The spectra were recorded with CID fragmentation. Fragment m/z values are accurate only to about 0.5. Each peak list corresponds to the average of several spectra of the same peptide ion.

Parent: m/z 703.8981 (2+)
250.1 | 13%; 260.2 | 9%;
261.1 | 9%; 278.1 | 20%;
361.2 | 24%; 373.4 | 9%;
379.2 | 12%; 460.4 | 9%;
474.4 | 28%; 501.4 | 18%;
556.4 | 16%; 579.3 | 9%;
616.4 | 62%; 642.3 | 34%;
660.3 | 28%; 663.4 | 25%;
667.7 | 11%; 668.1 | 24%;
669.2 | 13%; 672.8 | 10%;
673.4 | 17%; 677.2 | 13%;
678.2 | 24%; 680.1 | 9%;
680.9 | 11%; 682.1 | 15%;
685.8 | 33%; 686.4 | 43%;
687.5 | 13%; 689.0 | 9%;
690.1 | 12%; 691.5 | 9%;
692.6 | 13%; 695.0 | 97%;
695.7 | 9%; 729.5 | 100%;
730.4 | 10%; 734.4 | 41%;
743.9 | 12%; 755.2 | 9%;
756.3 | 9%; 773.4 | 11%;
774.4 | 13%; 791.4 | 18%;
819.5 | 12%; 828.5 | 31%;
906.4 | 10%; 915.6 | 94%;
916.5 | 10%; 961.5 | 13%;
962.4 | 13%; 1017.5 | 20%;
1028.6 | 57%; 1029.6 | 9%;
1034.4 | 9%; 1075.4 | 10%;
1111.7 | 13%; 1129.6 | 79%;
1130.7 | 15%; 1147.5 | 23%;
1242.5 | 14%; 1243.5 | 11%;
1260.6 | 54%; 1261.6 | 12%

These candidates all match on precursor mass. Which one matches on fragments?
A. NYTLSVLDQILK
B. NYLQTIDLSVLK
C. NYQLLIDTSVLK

Answer: A
Matched b and y ion counts: 18 for A, 6 for B and 7 for C.

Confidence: 99%
Ion assignments:
- 260.2: y2+
- 373.4: y3+
- 501.4: y4+
- 616.4: y5+
- 729.5: y6+
- 828.5: y7+
- 915.6: y8+
- 1028.6: y9+
- 1129.6: y10+
- 278.1: b2+
- 379.2: b3+
- 579.3: b5+
- 678.2: b6+
- 791.4: b7+
- 906.4: b8+
- 1034.4: b9+
- 1147.5: b10+
- 1260.6: b11+
- 361.2: b3-H2O+
- 660.3: b6-H2O+
- 773.4: b7-H2O+
- 774.4: b7-NH3+
- 1017.5: b9-NH3+
- 250.1: a2+
- 695.0: precursor-H2O++
- 730.4: y6+ M+1
- 916.5: y8+ M+1
- 1029.6: y9+ M+1
- 1130.7: y10+ M+1
- 1261.6: b11+ M+1